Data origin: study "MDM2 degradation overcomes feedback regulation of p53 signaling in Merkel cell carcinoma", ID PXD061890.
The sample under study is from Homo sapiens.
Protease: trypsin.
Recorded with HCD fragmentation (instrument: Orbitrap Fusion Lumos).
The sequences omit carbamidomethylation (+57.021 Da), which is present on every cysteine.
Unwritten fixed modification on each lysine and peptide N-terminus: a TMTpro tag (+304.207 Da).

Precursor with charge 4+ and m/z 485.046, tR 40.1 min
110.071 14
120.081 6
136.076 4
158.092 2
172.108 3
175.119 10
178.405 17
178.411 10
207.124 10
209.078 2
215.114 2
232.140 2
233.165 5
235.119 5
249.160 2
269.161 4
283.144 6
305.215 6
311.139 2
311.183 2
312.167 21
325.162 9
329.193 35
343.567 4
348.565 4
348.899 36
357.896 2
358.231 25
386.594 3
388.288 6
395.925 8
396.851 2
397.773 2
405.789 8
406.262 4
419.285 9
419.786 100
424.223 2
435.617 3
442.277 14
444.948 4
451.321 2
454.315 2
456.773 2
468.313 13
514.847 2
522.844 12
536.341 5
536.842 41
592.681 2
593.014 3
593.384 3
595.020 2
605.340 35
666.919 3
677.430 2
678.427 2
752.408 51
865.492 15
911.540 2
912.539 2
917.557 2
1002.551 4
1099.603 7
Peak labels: 175.12 = y(1) +R; 232.14 = y(2) +G; 329.19 = y(3) +P; 442.28 = y(4) +I; 605.34 = y(5) +Y; 752.41 = y(6) +F; 865.49 = y(7) +L; 1002.55 = y(8) +H; 1099.60 = y(9) +P; 406.26 = b(1) +T; 419.79 = b(2)^2 +K; 468.31 = b(3)^2 +P; 536.84 = b(4)^2 +H; 358.23 = b(4)^3; 593.38 = b(5)^2 +L; 395.93 = b(5)^3; 666.92 = b(6)^2 +F; 444.95 = b(6)^3; 158.09 = y(1)-17; 215.11 = y(2)-17; 311.18 = y(3)-18; 312.17 = y(3)-17; 207.12 = int(PH-28); 235.12 = int(PH); 283.14 = int(FY-28); 311.14 = int(FY); 424.22 = int(LFY); 110.07 = H immonium; 120.08 = F immonium; 136.08 = Y immonium; 305.22 = whole tag
First choice: TKPHLFYIPGR
Probability correct: 99%
Elemental formula: C80[13C]14H147N19[15N]4O20
Monoisotopic mass: 1936.1544 Da
Explained intensity: 73%
Bonds covered: 10 of 10
Stretches of unproven order: none